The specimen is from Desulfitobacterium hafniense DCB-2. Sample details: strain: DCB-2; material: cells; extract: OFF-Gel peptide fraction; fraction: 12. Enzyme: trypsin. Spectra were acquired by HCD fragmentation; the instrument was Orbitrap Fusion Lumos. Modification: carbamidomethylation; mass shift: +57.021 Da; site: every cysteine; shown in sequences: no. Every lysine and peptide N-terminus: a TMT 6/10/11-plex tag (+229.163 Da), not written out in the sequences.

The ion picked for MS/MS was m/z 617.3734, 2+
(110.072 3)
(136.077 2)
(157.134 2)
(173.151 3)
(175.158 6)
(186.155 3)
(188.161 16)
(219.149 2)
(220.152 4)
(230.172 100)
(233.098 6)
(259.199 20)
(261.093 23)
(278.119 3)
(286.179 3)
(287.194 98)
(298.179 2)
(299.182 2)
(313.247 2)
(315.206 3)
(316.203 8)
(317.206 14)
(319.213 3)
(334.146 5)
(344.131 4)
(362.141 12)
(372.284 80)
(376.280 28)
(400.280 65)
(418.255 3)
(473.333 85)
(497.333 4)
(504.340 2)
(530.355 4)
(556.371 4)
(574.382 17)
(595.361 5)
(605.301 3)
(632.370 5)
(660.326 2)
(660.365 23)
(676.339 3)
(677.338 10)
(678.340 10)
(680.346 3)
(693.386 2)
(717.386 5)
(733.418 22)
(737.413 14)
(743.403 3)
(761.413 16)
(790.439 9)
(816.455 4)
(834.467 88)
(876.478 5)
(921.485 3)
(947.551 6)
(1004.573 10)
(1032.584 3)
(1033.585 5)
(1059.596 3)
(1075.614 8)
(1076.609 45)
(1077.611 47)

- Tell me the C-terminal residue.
  K = lysine.

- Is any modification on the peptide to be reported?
  Yes, the peptide bears dioxidation on M4.

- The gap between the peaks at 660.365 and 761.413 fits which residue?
  The spacing comes out at 101.048. That corresponds to threonine (T), residue mass 101.048.

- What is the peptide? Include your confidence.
  GLPM[Dioxidation]TPK - 90%

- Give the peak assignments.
  * 376.28 = y1+
* 473.33 = y2+
* 574.38 = y3+
* 737.41 = y4+
* 834.47 = y5+
* 947.55 = y6+
* 287.19 = b1+
* 400.28 = b2+
* 497.33 = b3+
* 660.37 = b4+
* 761.41 = b5+
* 556.37 = y3-H2O+
* 816.46 = y5-H2O+
* 743.40 = b5-H2O+
* 259.20 = a1+
* 372.28 = a2+
* 632.37 = a4+
* 733.42 = a5+
* 233.10 = internal PM[Dioxidation]-CO
* 261.09 = internal PM[Dioxidation]
* 344.13 = internal PM[Dioxidation]T-H2O
* 362.14 = internal PM[Dioxidation]T
* 230.17 = cleaved tag

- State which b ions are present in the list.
  b1, b2, b3, b4 and b5.

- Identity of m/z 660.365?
  That's b4+ at m/z 660.365, in other words the first 4 residues (GLPM), charge 1+.

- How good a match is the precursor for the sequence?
  With a calculated m/z of 617.3675, the error comes to +9.6 ppm.